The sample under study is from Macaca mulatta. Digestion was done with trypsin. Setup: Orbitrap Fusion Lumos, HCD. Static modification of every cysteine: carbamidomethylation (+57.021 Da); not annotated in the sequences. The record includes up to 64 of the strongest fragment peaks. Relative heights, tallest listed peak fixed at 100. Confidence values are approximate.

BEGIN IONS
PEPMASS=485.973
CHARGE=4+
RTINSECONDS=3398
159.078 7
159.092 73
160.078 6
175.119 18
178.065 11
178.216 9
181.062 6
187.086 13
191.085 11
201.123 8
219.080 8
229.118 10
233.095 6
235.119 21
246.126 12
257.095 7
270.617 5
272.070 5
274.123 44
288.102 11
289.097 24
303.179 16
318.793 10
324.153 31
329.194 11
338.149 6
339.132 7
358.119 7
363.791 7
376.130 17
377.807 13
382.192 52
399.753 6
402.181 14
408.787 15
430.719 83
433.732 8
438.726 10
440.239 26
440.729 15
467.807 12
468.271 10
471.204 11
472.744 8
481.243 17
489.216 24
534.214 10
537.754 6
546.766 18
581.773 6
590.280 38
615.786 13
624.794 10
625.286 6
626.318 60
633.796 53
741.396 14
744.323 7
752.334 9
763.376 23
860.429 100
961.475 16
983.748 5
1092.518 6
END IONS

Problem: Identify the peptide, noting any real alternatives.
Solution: {"ICQSWSSMTPHWHQR": 0.99}

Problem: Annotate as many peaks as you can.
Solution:
imm(W)	159.09
y1	175.12
internal SM-CO	191.09
internal SM	219.08
internal MT	233.10
internal PH	235.12
a2	246.13
b2	274.12
internal CQ	289.10
y2	303.18
internal CQS-H2O	358.12
internal CQS	376.13
y5^2	382.19
b3	402.18
y6^2	430.72
y3	440.24
b4-H2O	471.20
y7^2	481.24
b4	489.22
y8-H2O^2	537.75
y8^2	546.77
y9-NH3^2	581.77
y9^2	590.28
y10-H2O^2	624.79
y10-NH3^2	625.29
y4	626.32
y10^2	633.80
b6-H2O	744.32
y5	763.38
y6	860.43
y7	961.48
y8	1092.52

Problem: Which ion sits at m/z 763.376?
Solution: m/z 763.376 = y5; the last 5 residues (HWHQR), charge 1+.

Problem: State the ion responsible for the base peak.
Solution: The signal at m/z 860.429 corresponds to y6, namely the last 6 residues (PHWHQR), charge 1+.